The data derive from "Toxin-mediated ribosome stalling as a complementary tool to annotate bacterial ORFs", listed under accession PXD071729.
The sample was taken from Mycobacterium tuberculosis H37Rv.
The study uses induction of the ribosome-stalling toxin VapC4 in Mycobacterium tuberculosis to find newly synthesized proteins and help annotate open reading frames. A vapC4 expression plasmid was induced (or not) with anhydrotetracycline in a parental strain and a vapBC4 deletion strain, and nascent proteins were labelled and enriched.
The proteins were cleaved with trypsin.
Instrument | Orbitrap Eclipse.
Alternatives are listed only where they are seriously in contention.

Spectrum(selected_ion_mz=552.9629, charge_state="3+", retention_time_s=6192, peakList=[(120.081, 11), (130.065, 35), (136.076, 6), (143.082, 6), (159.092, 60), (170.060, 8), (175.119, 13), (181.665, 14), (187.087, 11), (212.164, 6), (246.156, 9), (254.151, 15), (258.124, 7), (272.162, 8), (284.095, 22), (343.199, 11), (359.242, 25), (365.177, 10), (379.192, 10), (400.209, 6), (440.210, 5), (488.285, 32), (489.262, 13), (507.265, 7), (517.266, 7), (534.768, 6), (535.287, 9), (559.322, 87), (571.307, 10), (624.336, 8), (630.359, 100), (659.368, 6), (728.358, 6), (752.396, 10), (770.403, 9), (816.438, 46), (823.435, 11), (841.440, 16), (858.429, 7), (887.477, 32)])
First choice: IGTLADAQAWAAEIAR
Confidence: 0.99
Formula: C73H117N21O23
Monoisotopic mass: 1655.8631 Da
Matched intensity: 72%
Cleavages seen: 10 of 15
Protein match: Probable enoyl-CoA hydratase EchA6 (echA6, P9WNP1)
Residues: 171-186
Organism: Mycobacterium tuberculosis
Observed mass: 1655.867 Da
Residues whose order the peaks leave open: I1-T3, L4-D6, A7-Q8
Fragment assignments:
- internal AA, 143.082
- immonium W, 159.092
- y1, 175.119
- y2, 246.156
- b3-H2O, 254.151
- internal AW, 258.124
- b3, 272.162
- internal GTLA, 343.199
- y3, 359.242
- y7-NH3(2+), 400.209
- y4, 488.285
- y5, 559.322
- b6, 571.307
- b7-H2O, 624.336
- y6, 630.359
- b8-H2O, 752.396
- b8, 770.403
- y7, 816.438
- b9-H2O, 823.435
- b9, 841.440
- y8, 887.477